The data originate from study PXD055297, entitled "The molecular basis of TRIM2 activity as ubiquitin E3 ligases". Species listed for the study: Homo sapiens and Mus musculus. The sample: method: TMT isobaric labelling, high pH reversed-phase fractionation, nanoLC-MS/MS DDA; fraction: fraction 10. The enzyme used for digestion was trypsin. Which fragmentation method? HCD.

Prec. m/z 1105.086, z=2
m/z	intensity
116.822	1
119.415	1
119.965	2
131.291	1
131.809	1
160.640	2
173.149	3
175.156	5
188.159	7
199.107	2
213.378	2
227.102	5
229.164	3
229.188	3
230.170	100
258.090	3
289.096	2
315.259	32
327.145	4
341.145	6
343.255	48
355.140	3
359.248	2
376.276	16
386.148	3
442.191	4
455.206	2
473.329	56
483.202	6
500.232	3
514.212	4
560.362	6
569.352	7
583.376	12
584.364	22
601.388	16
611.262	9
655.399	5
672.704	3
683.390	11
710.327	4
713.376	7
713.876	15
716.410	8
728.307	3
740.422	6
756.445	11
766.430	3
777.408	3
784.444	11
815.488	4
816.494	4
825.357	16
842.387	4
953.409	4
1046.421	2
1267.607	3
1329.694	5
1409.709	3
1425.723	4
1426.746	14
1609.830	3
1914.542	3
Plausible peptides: {"[+229.1629]-LPENTPPC[+57.0215]QQVDQPK[+229.1629]": "99%"}
Elemental formula: C90[13C]8H159N23[15N]2O30S
Share of listed intensity explained: 76%
Cleavages seen: 9 of 14
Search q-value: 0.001
Source protein: mRNA cap guanine-N(7) methyltransferase (Rnmt, Q9D0L8)
Position in protein: 30-44
Measured neutral mass: 2208.157 Da
Ion assignments:
- internal TP, 199.107
- internal PE, 227.102
- tag ion, 230.170
- internal PC[+57.0215], 258.090
- internal C[+57.0215]Q, 289.096
- a1, 315.259
- internal PEN, 341.145
- b1, 343.255
- y1-NH3, 359.248
- y1, 376.276
- internal PC[+57.0215]Q, 386.148
- internal PENT, 442.191
- y2, 473.329
- internal PPC[+57.0215]Q, 483.202
- internal PC[+57.0215]QQ, 514.212
- b3, 569.352
- y3-H2O, 583.376
- y3-NH3, 584.364
- y3, 601.388
- internal PPC[+57.0215]QQ, 611.262
- a4, 655.399
- b4, 683.390
- internal PPC[+57.0215]QQV, 710.327
- y10²⁺, 713.376
- y4, 716.410
- internal PC[+57.0215]QQVD, 728.307
- a5, 756.445
- b5-H2O, 766.430
- b5, 784.444
- y5, 815.488
- y10, 1425.723